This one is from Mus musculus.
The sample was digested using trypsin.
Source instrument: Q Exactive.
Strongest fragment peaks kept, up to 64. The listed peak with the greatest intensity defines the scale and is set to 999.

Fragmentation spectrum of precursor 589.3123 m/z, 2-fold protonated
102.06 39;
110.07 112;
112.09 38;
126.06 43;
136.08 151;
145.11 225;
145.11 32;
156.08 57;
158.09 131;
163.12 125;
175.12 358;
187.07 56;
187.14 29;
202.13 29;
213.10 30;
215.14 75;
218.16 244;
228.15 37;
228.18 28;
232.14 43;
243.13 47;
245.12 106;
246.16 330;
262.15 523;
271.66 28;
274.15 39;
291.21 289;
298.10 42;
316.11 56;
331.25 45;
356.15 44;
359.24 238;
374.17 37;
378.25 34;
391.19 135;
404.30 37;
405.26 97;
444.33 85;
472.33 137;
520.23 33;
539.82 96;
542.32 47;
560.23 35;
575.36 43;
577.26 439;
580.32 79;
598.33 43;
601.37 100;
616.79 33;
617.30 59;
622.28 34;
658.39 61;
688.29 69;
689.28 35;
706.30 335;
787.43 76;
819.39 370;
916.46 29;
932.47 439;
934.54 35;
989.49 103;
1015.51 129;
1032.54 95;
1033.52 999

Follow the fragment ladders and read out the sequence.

The precursor at m/z 589.3123, charge 2+, has a neutral mass of 1176.610 Da.

y ions, from the C-terminus, starting at water plus a proton (19.018):
y1 175.12: +156.10 = R
y2 262.15: +87.03 = S
y3 391.19: +129.04 = E
y4 520.23: +129.04 = E
y5 577.26: +57.03 = G
y6 706.30: +129.04 = E
y7 819.39: +113.09 = L/I
y8 932.47: +113.08 = L/I
Intact peptide (MH+) less the final y ion: 245.15 = T with the terminal +144.10

Series: b; read from: N-terminus; start: a proton (1.007):
b1 246.16: +245.15 = T with the terminal +144.10
b2 359.24: +113.08 = L/I
b3 472.33: +113.09 = L/I
b4 601.37: +129.04 = E
b5 658.39: +57.02 = G
b6 787.43: +129.04 = E
The last b ion falls 372.18 short of MH+ minus water, which corresponds to maybe W + W

Calculated mass 1176.611 Da; matched peptide (itraq4)-TLLEGEESR. The mass differences alone cannot distinguish L from I.

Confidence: very strong
Peaks accounted for:
m/z 102.06: immonium E
m/z 112.09: immonium R-NH3
m/z 145.11: cleaved tag
m/z 158.09: y1-NH3
m/z 175.12: y1
m/z 187.07: internal EG
m/z 215.14: internal LE-CO
m/z 218.16: a1
m/z 243.13: internal LE
m/z 245.12: y2-NH3
m/z 246.16: b1
m/z 262.15: y2
m/z 298.10: internal EGE-H2O
m/z 316.11: internal EGE
m/z 331.25: a2
m/z 359.24: b2
m/z 374.17: y3-NH3
m/z 391.19: y3
m/z 444.33: a3
m/z 472.33: b3
m/z 520.23: y4
m/z 560.23: y5-NH3
m/z 577.26: y5
m/z 601.37: b4
m/z 658.39: b5
m/z 688.29: y6-H2O
m/z 689.28: y6-NH3
m/z 706.30: y6
m/z 787.43: b6
m/z 819.39: y7
m/z 932.47: y8